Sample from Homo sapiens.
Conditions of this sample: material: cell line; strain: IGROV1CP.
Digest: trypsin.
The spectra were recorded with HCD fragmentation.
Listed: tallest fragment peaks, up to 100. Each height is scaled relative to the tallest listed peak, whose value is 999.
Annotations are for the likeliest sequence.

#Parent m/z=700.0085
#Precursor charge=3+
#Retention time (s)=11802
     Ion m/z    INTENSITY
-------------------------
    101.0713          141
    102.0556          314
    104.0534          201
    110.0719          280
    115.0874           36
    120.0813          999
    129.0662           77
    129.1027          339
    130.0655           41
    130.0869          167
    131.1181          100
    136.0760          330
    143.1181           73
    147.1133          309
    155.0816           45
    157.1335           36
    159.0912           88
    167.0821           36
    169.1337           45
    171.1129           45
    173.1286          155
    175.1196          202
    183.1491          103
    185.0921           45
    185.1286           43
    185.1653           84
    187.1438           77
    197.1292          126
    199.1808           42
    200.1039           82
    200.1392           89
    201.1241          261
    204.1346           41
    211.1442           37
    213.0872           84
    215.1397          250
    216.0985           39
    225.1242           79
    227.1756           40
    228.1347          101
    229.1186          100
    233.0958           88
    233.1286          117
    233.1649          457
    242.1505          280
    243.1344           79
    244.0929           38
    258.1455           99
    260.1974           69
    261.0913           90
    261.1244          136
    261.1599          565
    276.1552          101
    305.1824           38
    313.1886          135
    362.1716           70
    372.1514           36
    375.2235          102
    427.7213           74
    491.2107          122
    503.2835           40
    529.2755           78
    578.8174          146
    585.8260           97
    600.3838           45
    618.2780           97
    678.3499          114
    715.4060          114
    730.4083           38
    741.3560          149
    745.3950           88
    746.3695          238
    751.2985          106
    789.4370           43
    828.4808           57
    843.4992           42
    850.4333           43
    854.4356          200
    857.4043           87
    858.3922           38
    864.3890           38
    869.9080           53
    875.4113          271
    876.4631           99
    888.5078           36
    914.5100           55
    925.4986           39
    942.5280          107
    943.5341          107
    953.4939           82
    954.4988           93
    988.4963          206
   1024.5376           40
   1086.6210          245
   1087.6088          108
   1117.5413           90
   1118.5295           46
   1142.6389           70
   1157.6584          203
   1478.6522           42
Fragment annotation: 147.1133 y1 +K | 276.1552 y2 +E | 375.2235 y3 +V | 503.2835 y4 +Q | 746.3695 y6 +NE | 875.4113 y7 +E | 988.4963 y8 +I | 1117.5413 y9 +E | 1478.6522 y12 +TEM | 869.9080 y14^2+ +PY | 261.1599 b2 +LF | 850.4333 b7 | 129.1027 y1-H2O | 130.0869 y1-NH3 | 258.1455 y2-H2O | 130.0655 y2-NH3^2+ | 857.4043 y7-H2O | 858.3922 y7-NH3 | 233.1649 a2 | 362.1716 internal PYT | 372.1514 internal NEQ | 491.2107 internal PYTE | 751.2985 internal PYTEME | 101.0713 imm(Q) | 102.0556 imm(E) | 104.0534 imm(M) | 120.0813 imm(F) | 136.0760 imm(Y)
Assignment: LFVPYTEMEIENEQVEK - firm, 99%
Modifications: none | Formula: C94H144N20O32S | Mass error: +2.9 ppm | Share of listed intensity explained: 45% | Cleavages seen: 12 of 16 | Protein: Rab proteins geranylgeranyltransferase component A 1 (CHM, P24386) | Location: 527-543 | Measured neutral mass: 2097.004 Da | Order not fixed by the main ion series: L1-F2, P4-Y5, T6-E7, N12-E13